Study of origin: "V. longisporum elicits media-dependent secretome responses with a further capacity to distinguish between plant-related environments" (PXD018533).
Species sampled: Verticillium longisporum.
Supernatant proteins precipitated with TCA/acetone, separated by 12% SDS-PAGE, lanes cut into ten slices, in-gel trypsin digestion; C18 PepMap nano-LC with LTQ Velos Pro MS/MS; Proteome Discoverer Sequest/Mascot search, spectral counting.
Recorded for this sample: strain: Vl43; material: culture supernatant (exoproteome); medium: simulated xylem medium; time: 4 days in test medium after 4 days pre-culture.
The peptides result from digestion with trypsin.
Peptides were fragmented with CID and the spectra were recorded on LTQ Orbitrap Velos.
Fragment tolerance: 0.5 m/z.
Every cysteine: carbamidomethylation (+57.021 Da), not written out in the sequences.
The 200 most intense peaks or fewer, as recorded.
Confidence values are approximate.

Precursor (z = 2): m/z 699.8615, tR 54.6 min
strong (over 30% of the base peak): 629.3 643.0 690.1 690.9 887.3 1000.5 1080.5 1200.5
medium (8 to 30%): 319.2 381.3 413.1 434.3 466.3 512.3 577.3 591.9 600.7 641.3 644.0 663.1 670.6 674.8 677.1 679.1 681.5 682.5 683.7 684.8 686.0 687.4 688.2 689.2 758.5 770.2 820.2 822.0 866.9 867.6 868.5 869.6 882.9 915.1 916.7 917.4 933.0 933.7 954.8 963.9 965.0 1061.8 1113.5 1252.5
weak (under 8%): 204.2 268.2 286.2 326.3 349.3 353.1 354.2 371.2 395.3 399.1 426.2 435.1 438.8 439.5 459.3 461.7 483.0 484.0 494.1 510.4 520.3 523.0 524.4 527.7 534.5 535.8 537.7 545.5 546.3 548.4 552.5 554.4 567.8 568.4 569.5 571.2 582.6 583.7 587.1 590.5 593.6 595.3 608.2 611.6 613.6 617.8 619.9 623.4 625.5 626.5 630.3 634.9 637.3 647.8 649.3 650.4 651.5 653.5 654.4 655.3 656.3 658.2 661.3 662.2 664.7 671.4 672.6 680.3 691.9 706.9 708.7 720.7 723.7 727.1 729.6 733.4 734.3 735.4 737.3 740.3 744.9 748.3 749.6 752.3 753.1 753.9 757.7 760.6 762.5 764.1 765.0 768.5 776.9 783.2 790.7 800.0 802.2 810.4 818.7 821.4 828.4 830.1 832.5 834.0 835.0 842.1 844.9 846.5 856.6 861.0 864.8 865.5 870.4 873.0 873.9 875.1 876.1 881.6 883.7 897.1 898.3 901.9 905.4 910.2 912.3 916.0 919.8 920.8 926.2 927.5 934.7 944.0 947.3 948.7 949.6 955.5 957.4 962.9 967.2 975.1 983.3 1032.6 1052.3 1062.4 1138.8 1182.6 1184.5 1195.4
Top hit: VVSLIEEYFN[Deamidated]GK (confidence 0.98)
Modifications: deamidation on N10 | Molecular formula: C65H99N13O21 | Theoretical neutral mass: 1397.7078 Da | Precursor error: +0.4 ppm | Intensity explained: 29% | Precursor neutral mass: 1397.708 Da | Order not fixed by the main ion series: none
Peak labels:
| m/z | ion |
|---|---|
| 204.2 | y2 |
| 268.2 | b3-H2O |
| 286.2 | b3 |
| 319.2 | y3 |
| 381.3 | b4-H2O |
| 466.3 | y4 |
| 512.3 | b5 |
| 600.7 | y10^2 |
| 629.3 | y5 |
| 630.3 | y5 isotope |
| 641.3 | b6 |
| 758.5 | y6 |
| 887.3 | y7 |
| 933.7 | b8 |
| 934.7 | b8 isotope |
| 1000.5 | y8 |
| 1080.5 | b9 |
| 1113.5 | y9 |
| 1200.5 | y10 |
| 1252.5 | b11 |